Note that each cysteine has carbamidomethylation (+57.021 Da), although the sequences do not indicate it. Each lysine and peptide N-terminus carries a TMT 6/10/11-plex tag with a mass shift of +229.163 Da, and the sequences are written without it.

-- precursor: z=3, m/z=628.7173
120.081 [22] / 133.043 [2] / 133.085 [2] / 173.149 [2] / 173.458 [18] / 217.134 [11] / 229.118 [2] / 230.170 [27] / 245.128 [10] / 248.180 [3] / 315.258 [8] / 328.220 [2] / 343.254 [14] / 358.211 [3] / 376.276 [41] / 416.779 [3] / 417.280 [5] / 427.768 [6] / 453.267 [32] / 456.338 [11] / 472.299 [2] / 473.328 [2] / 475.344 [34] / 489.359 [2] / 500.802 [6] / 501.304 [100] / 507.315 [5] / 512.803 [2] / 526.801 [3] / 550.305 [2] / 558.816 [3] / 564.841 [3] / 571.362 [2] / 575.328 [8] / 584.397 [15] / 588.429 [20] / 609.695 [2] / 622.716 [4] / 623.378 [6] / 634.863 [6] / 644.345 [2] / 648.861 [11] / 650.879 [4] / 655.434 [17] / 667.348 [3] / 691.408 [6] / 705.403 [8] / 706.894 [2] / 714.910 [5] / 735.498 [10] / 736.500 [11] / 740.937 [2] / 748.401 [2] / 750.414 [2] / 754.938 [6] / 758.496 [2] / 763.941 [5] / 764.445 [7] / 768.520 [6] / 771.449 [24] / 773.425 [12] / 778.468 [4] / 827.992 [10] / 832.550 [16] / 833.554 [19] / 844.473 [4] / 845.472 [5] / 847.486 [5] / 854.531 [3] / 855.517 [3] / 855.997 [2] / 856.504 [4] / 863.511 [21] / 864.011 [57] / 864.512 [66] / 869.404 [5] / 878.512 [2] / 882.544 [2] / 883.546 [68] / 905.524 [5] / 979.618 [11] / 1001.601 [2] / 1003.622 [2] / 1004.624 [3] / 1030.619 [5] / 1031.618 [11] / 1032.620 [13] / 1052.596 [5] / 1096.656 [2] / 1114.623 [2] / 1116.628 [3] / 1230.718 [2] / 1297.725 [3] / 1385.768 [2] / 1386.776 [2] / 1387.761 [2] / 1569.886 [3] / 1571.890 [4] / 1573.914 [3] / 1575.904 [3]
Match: ILQAIDFPFLVK, carrying a sodium ion in place of a proton (+21.982 Da) at an undetermined site, 0.90
Taxon: Homo sapiens; Precursor neutral mass: 1883.130 Da
Fragment annotation:
| m/z | ion |
|---|---|
| 120.081 | immonium F |
| 230.170 | intact tag |
| 315.258 | a1 |
| 343.254 | b1 |
| 358.211 | internal PFL |
| 376.276 | y1 |
| 416.779 | y5(2+) |
| 456.338 | b2 |
| 475.344 | y2 |
| 550.305 | y7-NH3(2+) |
| 558.816 | y7(2+) |
| 584.397 | b3 |
| 588.429 | y3 |
| 622.716 | parent-H2O(3+) |
| 650.879 | y9(2+) |
| 655.434 | b4 |
| 714.910 | y10(2+) |
| 735.498 | y4 |
| 768.520 | b5 |
| 771.449 | y11(2+) |
| 832.550 | y5 |
| 905.524 | b6 |
| 979.618 | y6 |
| 1052.596 | b7 |
| 1116.628 | y7 |

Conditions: Species of origin: Homo sapiens. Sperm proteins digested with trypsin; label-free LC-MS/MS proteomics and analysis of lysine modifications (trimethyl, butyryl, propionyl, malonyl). Conditions of this sample: material: sperm from semen; clinical group: normal. Protease for the digest: trypsin. Setup: Orbitrap Fusion, HCD.